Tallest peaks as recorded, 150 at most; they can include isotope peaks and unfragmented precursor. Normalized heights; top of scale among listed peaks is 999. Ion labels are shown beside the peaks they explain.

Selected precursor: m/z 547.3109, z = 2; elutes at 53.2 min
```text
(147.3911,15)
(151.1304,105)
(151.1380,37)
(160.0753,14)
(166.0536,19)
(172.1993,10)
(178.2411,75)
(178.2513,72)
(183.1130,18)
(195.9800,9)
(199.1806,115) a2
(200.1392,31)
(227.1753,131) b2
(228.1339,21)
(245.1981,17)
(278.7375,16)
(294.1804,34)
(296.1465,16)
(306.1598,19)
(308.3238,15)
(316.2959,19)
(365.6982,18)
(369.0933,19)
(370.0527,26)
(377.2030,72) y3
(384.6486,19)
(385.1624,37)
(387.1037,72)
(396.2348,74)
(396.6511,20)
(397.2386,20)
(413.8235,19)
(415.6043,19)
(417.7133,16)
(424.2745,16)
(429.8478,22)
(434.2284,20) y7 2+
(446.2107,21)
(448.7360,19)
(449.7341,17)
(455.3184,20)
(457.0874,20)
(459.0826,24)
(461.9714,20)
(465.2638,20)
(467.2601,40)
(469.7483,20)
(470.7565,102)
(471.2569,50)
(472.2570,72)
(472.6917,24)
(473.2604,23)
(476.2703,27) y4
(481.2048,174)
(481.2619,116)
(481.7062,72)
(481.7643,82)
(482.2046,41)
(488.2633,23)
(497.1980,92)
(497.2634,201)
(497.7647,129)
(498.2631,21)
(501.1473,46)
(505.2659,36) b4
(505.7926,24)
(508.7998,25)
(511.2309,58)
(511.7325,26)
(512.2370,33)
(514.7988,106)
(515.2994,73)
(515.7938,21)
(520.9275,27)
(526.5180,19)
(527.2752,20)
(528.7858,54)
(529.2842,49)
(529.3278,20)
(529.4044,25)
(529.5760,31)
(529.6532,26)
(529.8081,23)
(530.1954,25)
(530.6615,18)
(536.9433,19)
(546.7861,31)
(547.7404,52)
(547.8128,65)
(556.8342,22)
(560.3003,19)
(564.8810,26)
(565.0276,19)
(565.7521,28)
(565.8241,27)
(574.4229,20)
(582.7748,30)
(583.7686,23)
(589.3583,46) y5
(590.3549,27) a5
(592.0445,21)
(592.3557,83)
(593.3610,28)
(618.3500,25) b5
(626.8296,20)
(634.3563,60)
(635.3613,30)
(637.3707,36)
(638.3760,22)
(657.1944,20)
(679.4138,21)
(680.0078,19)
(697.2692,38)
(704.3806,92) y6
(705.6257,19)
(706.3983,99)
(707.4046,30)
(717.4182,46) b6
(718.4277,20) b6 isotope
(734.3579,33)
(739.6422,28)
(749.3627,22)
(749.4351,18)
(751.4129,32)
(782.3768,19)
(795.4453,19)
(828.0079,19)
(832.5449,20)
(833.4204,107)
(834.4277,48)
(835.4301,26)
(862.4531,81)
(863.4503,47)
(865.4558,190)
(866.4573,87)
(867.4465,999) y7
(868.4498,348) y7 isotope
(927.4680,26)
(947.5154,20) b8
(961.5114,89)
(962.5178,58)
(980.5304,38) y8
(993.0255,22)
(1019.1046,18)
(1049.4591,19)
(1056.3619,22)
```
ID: LLYDLVTEK, confident, 99%
PTMs: none; Chemical formula: C51H84N10O16; Theoretical neutral mass: 1092.6067 Da; Precursor mass error: +0.5 ppm; Intensity explained: 29%; Protein: Nucleotide exchange factor SIL1 (SIL1, Q9H173); Location: 335-343; Precursor neutral mass: 1092.607 Da

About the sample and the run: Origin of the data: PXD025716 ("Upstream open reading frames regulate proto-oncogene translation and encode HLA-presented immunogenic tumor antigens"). Species: Homo sapiens. Sample conditions: material: CD34-enriched hematopoietic progenitor cells from mobilized blood; clinical group: benign (no hematological malignancy); extract: HLA class I peptides (W6/32 immunoaffinity); method: nano-LC-MS/MS, Orbitrap Fusion Lumos, CID, positive. The peptides were analyzed without enzymatic digestion. Peptides were fragmented with CID.